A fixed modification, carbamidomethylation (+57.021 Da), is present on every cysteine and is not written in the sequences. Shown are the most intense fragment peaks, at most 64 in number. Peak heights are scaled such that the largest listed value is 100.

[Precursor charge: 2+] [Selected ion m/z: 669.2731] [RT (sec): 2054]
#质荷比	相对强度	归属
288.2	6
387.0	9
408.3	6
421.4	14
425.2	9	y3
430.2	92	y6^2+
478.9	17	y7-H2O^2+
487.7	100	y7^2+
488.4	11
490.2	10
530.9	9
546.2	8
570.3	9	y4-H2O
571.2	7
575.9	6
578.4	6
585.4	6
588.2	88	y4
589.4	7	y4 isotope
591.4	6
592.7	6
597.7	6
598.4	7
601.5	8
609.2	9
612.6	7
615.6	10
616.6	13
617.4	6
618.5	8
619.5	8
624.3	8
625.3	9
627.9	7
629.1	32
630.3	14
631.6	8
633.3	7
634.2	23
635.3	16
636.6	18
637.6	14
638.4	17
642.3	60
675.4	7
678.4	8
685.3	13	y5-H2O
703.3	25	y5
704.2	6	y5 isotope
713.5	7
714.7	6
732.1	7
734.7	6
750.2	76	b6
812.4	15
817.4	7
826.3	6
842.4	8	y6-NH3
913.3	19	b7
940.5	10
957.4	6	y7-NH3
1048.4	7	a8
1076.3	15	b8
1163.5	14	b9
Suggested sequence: [+27.9949]-GYDDRDYYSR, very likely
Share of listed intensity explained: 50% | Backbone bonds with an ion: 7 of 9 | Observed mass: 1336.532 Da | Stretches of unproven order: G1-D3

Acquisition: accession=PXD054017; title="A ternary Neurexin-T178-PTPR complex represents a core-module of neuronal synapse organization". Organisms in this study: Mus musculus and Rattus norvegicus. Conditions of this sample: material: brain membrane fraction; treatment: affinity purification with anti-GBRG2; method: Orbitrap Elite, CID top10. Peptides were produced with trypsin as the protease. Method used for fragmentation: CID. Expect fragment mass errors of up to 0.5 m/z.